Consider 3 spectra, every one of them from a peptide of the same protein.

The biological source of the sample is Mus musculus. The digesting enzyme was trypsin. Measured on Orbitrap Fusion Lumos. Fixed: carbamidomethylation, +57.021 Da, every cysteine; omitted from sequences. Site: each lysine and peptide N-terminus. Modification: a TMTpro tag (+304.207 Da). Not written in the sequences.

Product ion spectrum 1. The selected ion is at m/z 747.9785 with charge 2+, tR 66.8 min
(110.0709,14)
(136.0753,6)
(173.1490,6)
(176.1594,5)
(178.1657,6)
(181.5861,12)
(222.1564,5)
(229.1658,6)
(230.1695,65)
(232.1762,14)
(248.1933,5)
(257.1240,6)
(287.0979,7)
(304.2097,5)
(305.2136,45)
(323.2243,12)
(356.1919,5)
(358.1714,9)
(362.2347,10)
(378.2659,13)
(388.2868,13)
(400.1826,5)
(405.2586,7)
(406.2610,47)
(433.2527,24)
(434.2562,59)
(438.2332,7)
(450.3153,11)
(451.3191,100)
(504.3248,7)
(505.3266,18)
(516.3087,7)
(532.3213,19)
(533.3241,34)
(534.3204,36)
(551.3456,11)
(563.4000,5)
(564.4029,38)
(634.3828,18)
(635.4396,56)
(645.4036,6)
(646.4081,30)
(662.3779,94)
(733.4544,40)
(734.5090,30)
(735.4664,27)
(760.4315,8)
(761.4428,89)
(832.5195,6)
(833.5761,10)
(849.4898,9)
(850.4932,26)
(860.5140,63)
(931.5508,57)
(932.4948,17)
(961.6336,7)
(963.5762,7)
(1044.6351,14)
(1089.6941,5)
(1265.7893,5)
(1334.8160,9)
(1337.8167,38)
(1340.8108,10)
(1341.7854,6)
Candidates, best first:
1. TQQVVAIK (0.99)
Marked peaks: QQ internal (257.1240), intact tag (305.2136), QQV internal (356.1919), a1+ (378.2659), b1+ (406.2610), y1+ (451.3191), b2-H2O+ (516.3087), b2+ (534.3204), y2+ (564.4029), a3+ (634.3828), y3+ (635.4396), b3+ (662.3779), a4+ (733.4544), y4+ (734.5090), b4+ (761.4428), a5+ (832.5195), y5+ (833.5761), b5+ (860.5140), b6+ (931.5508), y6+ (961.6336), b7+ (1044.6351), y7+ (1089.6941)

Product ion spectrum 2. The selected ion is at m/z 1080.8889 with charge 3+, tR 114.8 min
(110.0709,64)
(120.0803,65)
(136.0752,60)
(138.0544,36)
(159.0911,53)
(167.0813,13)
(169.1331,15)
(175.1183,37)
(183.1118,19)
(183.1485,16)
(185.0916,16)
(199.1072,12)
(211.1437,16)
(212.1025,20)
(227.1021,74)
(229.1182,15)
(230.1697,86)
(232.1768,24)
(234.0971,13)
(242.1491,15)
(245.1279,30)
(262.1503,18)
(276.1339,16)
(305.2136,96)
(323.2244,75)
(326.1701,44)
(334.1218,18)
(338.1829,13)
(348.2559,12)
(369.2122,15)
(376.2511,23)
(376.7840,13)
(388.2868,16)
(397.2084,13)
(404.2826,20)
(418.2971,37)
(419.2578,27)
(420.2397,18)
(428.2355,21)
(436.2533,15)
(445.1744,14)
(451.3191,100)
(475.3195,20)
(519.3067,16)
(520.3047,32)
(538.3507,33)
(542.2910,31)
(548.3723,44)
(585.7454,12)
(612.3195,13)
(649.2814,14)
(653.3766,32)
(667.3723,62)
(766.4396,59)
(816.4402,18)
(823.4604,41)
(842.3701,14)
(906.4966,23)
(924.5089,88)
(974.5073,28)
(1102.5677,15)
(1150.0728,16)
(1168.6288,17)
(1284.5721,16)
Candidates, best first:
1. NTFVGTPFWM[Oxidation]APEVIQQSAYDSK (0.99)
Marked peaks: immonium F (120.0803), immonium Y (136.0752), immonium W (159.0911), intact tag (305.2136), PEV internal (326.1701), APEV internal (397.2084), b1+ (419.2578), M[Oxidation]APE internal (445.1744), y1+ (451.3191), b2+ (520.3047), y2+ (538.3507), PFWM[Oxidation]A internal (649.2814), y3+ (653.3766), b3+ (667.3723), b4+ (766.4396), y4+ (816.4402), b5+ (823.4604), b6-H2O+ (906.4966), b6+ (924.5089), y6+ (974.5073), y7+ (1102.5677), y17-H2O++ (1150.0728), b8+ (1168.6288)

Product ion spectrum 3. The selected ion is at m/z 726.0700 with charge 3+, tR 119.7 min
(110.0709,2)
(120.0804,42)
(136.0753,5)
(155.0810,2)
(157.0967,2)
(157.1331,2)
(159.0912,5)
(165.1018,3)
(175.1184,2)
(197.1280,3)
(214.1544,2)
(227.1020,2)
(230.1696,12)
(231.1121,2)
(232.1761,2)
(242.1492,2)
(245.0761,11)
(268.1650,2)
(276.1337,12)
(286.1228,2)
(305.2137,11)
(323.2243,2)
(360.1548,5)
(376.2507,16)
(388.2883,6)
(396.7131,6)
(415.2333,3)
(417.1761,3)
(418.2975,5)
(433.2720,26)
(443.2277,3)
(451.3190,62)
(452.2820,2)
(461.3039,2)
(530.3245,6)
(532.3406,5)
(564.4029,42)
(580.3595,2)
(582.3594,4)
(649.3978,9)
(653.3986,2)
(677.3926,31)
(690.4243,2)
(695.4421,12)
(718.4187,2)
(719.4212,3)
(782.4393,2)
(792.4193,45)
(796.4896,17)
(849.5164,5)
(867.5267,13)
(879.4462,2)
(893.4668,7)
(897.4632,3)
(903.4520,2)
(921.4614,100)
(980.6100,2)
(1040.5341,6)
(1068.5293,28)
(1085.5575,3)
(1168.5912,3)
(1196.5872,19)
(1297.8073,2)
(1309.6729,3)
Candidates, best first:
1. AGPFDEFQIATMLK (0.99)
Marked peaks: immonium F (120.0804), GP internal (155.0810), QI-CO internal (214.1544), QI internal (242.1492), DE internal (245.0761), FQ internal (276.1337), intact tag (305.2137), PFD internal (360.1548), b1+ (376.2507), GPFD internal (417.1761), b2+ (433.2720), y1+ (451.3190), b3+ (530.3245), y2+ (564.4029), a4+ (649.3978), b4+ (677.3926), y3+ (695.4421), b5+ (792.4193), y4+ (796.4896), y5-H2O+ (849.5164), y5+ (867.5267), a6+ (893.4668), b6-H2O+ (903.4520), b6+ (921.4614), y6+ (980.6100), a7+ (1040.5341), b7+ (1068.5293), a8+ (1168.5912), b8+ (1196.5872), b9+ (1309.6729)

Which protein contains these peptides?
Serine/threonine-protein kinase 26 (Stk26, Q99JT2).

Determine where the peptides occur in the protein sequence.
TQQVVAIK (46-53), AGPFDEFQIATMLK (113-126), NTFVGTPFWMAPEVIQQSAYDSK (177-199).

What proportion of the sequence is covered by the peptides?
The protein has 416 residues and they cover 45 of them (11%).